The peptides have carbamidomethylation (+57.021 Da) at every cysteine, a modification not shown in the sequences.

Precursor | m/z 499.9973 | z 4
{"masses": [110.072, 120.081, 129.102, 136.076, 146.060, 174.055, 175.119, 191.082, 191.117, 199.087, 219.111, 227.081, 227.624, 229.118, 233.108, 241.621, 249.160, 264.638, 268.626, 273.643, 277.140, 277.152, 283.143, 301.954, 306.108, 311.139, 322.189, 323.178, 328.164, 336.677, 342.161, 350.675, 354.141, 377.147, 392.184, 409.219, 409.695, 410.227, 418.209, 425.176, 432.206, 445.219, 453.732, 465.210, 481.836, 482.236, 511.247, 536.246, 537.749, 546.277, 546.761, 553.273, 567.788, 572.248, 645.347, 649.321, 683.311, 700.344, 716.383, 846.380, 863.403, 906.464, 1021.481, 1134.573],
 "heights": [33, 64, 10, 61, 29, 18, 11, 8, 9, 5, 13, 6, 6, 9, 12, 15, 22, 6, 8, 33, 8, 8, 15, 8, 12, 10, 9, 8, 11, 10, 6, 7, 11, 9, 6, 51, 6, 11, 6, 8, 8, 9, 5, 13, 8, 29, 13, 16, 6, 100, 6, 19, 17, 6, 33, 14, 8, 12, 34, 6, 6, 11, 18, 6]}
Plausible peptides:
1. KSEHAFYLDW[+3.9949]AVHSFR, fairly confident, 90%
Mass error: +0.5 ppm
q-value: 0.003
Precursor neutral mass: 1995.960 Da
Ion assignments: 175.119 [y1]; 322.189 [y2]; 409.219 [y3]; 546.277 [y4]; 273.643 [y4^2]; 645.347 [y5]; 323.178 [y5^2]; 716.383 [y6]; 906.464 [y7]; 453.732 [y7^2]; 1021.481 [y8]; 511.247 [y8^2]; 1134.573 [y9]; 567.788 [y9^2]; 649.321 [y10^2]; 482.236 [b4]; 241.621 [b4^2]; 553.273 [b5]; 277.140 [b5^2]; 700.344 [b6]; 350.675 [b6^2]; 863.403 [b7]; 432.206 [b7^2]; 264.638 [y4-H2O^2]; 445.219 [y7-NH3^2]; 465.210 [b4-NH3]; 233.108 [b4-NH3^2]; 536.246 [b5-NH3]; 268.626 [b5-NH3^2]; 683.311 [b6-NH3]; 342.161 [b6-NH3^2]; 846.380 [b7-NH3]; 537.749 [b9-NH3^2]; 191.117 [internal AF-CO]; 219.111 [internal AF]; 229.118 [internal LD]; 249.160 [internal YL-CO]; 277.152 [internal YL]; 283.143 [internal FY-CO]; 306.108 [internal DW[+3.9949]]; 311.139 [internal FY]; 354.141 [internal SEH]; 377.147 [internal DW[+3.9949]A]; 392.184 [internal YLD]; 425.176 [internal SEHA]; 110.072 [imm. H]; 120.081 [imm. F]; 136.076 [imm. Y]

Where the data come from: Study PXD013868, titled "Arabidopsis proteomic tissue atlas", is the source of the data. Sampled organism(s): Arabidopsis thaliana. Conditions of this sample: strain: Columbia-0; genotype: wild type. Digest: trypsin. How were the spectra acquired? On Q Exactive HF, using HCD.